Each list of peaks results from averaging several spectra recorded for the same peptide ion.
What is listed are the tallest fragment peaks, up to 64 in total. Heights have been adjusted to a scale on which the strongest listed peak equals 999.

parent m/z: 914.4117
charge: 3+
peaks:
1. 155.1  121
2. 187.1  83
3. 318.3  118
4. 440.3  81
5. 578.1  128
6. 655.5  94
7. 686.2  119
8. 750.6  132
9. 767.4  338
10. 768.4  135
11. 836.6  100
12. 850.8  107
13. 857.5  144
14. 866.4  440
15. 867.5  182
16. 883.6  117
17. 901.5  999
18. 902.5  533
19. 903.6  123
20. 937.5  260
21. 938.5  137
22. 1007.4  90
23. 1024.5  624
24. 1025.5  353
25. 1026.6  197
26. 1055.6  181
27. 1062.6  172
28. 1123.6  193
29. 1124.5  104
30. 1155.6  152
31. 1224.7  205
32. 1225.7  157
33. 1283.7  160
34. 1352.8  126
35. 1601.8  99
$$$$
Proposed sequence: RPSSEGTGEPGVESFTVSAVEC[+57.0215]DESK
Match confidence: 90%
Alternatives: n/a
PTMs: carbamidomethylation on C22 | Calculated monoisotopic mass: 2740.2134 Da | Explained intensity: 75% | Backbone bonds with an ion: 11 of 25 | Residues the ladder does not order: R1-E9, P10-G11, E21-K26
What each peak is:
y(6) 767.4
y(7) 866.4
y(8) 937.5
y(9) 1024.5
y(10) 1123.6
y(11) 1224.7
b(9) 901.5
b(11) 1055.6
b(12)^2 578.1
b(13) 1283.7
b(14)^2 686.2
b(15)-H2O^2 750.6
b(16)-NH3 1601.8
b(17)-H2O^2 850.8
y(6) 13C 768.4
y(7) 13C 867.5
b(9) 13C 902.5
y(9) 13C 1025.5
y(10) 13C 1124.5
y(11) 13C 1225.7

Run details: The sample was prepared from Zea mays. Note that fragmentation was by HCD. Low-resolution MS/MS; allow 0.5 m/z on fragment masses.